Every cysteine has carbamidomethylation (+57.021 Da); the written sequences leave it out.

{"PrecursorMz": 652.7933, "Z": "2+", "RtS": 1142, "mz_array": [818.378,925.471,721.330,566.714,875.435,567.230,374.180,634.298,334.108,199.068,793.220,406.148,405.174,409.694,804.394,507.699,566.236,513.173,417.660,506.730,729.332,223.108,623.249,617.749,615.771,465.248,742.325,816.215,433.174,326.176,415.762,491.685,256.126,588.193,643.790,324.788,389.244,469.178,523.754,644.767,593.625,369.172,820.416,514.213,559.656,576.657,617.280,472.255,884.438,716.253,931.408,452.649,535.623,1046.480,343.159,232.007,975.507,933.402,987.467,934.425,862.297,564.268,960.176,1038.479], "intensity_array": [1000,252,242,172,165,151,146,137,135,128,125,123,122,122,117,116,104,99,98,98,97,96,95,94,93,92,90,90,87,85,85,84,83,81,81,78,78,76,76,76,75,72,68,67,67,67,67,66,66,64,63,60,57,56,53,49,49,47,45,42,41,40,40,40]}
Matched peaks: 634.298: y6, 721.330: y7 +S, 818.378: y8 +P, 409.694: y8(2+), 933.402: y9 +D, 1046.480: y10 +I, 523.754: y10(2+), 742.325: b7, 617.280: y6-NH3, 566.236: b5-H2O, 643.790: precursor-H2O(2+), 256.126: internal-PSA, 514.213: internal-PSAEE
Proposed peptides: {"EEIDPSAEESAK": "confident"}
PTMs: none; Formula: C53H85N13O25; Monoisotopic mass: 1303.5780 Da; Protein: BMS1 ribosome biosis factor (BMS1, E1BPP2); Organism: Bos taurus; Residues the ladder does not order: E8-K12

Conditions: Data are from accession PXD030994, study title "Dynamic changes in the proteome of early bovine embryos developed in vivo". In terms of species, the sample is from Bos taurus. Enzyme used for proteolysis: trypsin. Instrument: timsTOF Pro.